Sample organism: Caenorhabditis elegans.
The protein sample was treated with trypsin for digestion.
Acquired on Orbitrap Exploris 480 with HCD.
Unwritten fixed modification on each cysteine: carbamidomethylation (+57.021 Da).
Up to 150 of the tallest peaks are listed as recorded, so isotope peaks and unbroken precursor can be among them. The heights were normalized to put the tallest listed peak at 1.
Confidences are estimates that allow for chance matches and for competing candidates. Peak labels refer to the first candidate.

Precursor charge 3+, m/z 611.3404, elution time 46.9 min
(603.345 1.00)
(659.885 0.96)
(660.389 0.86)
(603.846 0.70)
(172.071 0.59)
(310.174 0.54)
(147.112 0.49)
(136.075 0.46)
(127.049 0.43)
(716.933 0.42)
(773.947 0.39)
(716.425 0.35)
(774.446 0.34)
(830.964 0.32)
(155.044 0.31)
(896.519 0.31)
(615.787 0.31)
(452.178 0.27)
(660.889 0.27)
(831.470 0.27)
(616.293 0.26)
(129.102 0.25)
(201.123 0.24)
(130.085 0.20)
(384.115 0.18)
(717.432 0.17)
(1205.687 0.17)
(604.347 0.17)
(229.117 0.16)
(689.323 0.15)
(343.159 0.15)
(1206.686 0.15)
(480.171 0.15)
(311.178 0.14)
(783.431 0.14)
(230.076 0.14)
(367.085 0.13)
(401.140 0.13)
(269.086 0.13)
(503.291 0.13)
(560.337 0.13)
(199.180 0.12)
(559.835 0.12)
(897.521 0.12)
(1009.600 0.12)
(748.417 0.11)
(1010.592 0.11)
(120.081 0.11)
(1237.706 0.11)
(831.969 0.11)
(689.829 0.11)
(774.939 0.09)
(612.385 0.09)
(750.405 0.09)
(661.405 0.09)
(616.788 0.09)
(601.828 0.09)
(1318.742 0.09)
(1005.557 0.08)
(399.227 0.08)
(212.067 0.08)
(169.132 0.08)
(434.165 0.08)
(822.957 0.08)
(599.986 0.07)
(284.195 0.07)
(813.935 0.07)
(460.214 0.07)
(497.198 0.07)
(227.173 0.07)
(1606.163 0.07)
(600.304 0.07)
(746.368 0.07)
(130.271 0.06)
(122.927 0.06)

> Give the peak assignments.
y1-H2O = 129.102, y1-NH3 = 130.085, imm Y = 136.075, y1 = 147.112, b2-NH3 = 155.044, b2 = 172.071, int(LL-CO) = 199.180, int(LS) = 201.123, int(LL) = 227.173, int(DL) = 229.117, int(ND) = 230.076, b3-NH3 = 269.086, y2 = 310.174, y2 iso1 = 311.178, int(NDL) = 343.159, b4-NH3 = 384.115, b4 = 401.140, b5-NH3 = 497.198, y8^2 = 503.291, y9^2 = 559.835, y9^2 iso1 = 560.337, y10^2 = 603.345, y10^2 iso1 = 603.846, y10^2 iso2 = 604.347, y11^2 = 659.885, y11^2 iso1 = 660.389, y11^2 iso2 = 660.889, y12^2 = 716.425, y12^2 iso1 = 716.933, y12^2 iso2 = 717.432, y6 = 748.417, y13^2 = 773.947, y13^2 iso1 = 774.446, y14^2 = 830.964, y14^2 iso1 = 831.470, y14^2 iso2 = 831.969, y8 = 1005.557, y10 = 1205.687, y10 iso1 = 1206.686, y11 = 1318.742

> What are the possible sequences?
GNNDLLSITRPDIIYK (high)

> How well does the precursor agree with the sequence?
theoretical_mz=611.3353; error=+8.4 ppm.